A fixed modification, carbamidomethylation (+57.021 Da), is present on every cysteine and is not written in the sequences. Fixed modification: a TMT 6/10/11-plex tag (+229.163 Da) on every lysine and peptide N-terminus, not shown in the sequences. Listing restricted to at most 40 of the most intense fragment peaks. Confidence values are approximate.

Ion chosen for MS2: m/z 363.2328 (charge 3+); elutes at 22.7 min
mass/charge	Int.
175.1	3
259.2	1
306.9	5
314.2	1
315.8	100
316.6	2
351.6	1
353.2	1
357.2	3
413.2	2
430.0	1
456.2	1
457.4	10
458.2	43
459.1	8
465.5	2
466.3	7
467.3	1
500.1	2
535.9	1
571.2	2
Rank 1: LDLSVRR (good, 95%)
Modifications: only the fixed ones
Formula: C44[13C]4H87N14[15N]O13
Bonds covered: 3 of 6
Measured neutral mass: 1086.677 Da
Stretches of unproven order: L1-D2, S4-R6
Ion assignments:
y(1)	175.1
y(5)(2+)	315.8
b(2)	458.2
b(3)	571.2
b(6)(2+)	457.4
y(4)-NH3	500.1
precursor-H2O(3+)	357.2
b(2) M+1	459.1

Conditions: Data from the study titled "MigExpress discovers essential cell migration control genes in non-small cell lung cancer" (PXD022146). The sample is from Homo sapiens. Sample details: material: cultured cells (cell lysate); medium: RPMI with 10% FBS. The digesting enzyme was trypsin. Recorded with CID fragmentation (instrument: Orbitrap Fusion Lumos). Expect fragment mass errors of up to 0.5 m/z.